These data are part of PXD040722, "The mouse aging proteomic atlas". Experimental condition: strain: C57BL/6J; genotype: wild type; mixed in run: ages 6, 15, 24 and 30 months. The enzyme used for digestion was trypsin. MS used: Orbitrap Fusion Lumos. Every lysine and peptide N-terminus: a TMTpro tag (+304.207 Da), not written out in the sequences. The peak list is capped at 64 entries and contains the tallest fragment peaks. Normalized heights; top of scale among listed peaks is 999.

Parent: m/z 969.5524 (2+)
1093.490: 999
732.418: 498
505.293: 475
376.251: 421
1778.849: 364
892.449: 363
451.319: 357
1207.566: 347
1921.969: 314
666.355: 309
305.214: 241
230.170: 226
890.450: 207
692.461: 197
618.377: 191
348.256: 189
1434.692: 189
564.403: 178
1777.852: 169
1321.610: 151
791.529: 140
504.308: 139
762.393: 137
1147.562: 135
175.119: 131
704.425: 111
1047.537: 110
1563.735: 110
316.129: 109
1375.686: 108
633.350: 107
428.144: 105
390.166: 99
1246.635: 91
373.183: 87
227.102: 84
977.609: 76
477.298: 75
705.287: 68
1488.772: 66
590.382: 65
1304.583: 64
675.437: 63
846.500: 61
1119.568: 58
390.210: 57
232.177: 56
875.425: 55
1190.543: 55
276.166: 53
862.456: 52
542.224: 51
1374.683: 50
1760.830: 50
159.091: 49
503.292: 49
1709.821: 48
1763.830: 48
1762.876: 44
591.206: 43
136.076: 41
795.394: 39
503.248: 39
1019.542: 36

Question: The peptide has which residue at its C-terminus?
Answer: It is lysine (K).

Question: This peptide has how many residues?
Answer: Residues: 11.

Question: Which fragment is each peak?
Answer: 159.091 -> immonium W, 305.214 -> whole tag, 348.256 -> a_1, 376.251 -> b_1, 451.319 -> y_1, 504.308 -> b_2, 564.403 -> y_2, 633.350 -> b_3, 675.437 -> y_3-NH3, 692.461 -> y_3, 762.393 -> b_4, 791.529 -> y_4, 862.456 -> a_5, 890.450 -> b_5, 977.609 -> y_5, 1119.568 -> a_7, 1147.562 -> b_7, 1246.635 -> b_8, 1374.683 -> b_9

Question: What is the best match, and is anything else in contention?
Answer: AQEEQAWVQLK, confident, 99%